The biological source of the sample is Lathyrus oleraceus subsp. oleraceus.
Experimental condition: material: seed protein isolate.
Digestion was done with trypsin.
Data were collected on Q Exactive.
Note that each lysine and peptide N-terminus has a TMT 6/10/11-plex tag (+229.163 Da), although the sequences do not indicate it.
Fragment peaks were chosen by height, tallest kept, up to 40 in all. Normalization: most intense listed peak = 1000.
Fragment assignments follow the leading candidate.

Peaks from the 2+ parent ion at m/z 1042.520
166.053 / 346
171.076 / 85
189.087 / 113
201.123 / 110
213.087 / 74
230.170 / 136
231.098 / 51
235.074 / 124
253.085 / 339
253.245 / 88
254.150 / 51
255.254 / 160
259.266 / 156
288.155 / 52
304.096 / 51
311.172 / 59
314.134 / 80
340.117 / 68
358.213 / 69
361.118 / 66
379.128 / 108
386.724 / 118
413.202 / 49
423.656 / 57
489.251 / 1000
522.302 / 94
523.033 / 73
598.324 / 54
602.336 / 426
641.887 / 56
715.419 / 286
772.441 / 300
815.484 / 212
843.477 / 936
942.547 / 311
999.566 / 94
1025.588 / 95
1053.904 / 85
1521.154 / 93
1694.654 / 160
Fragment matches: {"166.053": "y1", "189.087": "y2-64", "201.123": "int VT", "213.087": "int TE-18", "230.170": "tag ion", "231.098": "int TE", "235.074": "y2-18", "253.085": "y2", "288.155": "int TVS", "340.117": "y3", "379.128": "y4-18", "489.251": "b3", "602.336": "b4", "715.419": "b5", "772.441": "b6", "815.484": "a7", "843.477": "b7", "942.547": "b8", "1025.588": "b9-18"}
Rank 1: GSDILGAVTETVSDIGSSM[Oxidation] [confident]
Modifications: oxidation on M19 | Formula: C83[13C]4H147N20[15N]O35S | Monoisotopic mass: 2083.0194 Da | Share of listed intensity explained: 74% | Cleavages seen: 9 of 18 | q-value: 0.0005 | Neutral mass: 2083.025 Da | Order not fixed by the main ion series: G1-D3, T9-G16